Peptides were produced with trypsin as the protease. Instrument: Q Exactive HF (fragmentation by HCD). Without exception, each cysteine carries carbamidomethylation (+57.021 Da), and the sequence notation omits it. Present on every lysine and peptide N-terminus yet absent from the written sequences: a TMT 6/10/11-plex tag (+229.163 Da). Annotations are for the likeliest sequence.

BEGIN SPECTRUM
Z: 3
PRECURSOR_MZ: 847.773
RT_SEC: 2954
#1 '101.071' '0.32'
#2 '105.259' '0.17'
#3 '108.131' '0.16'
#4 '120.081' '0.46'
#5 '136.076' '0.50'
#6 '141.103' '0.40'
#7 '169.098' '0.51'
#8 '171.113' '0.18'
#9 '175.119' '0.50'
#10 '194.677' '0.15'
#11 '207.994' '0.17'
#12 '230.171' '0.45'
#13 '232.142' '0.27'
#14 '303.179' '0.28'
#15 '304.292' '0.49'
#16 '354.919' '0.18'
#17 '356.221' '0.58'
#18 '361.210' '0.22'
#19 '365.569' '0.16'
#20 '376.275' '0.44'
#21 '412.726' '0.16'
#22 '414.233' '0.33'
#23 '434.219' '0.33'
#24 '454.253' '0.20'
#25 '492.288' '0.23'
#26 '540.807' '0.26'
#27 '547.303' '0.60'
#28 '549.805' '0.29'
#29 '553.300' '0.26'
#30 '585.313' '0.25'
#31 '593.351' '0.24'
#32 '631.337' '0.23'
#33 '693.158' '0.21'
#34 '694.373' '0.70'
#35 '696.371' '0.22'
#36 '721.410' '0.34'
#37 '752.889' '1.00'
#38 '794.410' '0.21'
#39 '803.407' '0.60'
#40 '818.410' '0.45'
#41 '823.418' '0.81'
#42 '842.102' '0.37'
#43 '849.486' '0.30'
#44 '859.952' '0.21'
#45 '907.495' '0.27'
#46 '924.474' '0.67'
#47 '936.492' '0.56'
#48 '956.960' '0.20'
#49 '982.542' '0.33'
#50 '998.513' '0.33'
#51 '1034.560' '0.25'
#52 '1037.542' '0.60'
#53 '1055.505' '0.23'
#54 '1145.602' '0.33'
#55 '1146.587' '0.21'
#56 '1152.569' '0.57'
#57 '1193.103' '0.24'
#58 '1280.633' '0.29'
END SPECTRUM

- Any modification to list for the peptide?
  No modification to report.

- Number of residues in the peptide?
  20 residues.

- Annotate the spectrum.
  175.12 -> y1 | 232.14 -> y2 | 303.18 -> y3 | 434.22 -> y4 | 547.30 -> y5 | 694.37 -> y6 | 823.42 -> y7 | 936.49 -> y8 | 1037.54 -> y9 | 1152.57 -> y10 | 1280.63 -> y11 | 356.22 -> b4++ | 549.81 -> b8++ | 631.34 -> b9++ | 752.89 -> b11++ | 803.41 -> b12++ | 859.95 -> b13++ | 924.47 -> b14++ | 540.81 -> b8-H2O++ | 794.41 -> b12-H2O++ | 1146.59 -> b18-H2O++ | 842.10 -> prec-NH3+++ | 101.07 -> Imm-Q | 120.08 -> Imm-F | 136.08 -> Imm-Y | 230.17 -> tag ion

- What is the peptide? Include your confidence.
  * LRPDVNSSYQDTLEFLMAGR	99%

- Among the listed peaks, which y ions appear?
  y1, y2, y3, y4, y5, y6, y7, y8, y9, y10 and y11.

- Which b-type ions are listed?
  b4, b8, b9, b11, b12, b13 and b14.

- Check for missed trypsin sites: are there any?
  Zero missed sites.

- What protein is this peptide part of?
  FERM, ARHGEF and pleckstrin domain-containing protein 1 (Farp1, F1LYQ8), residues 280 to 299.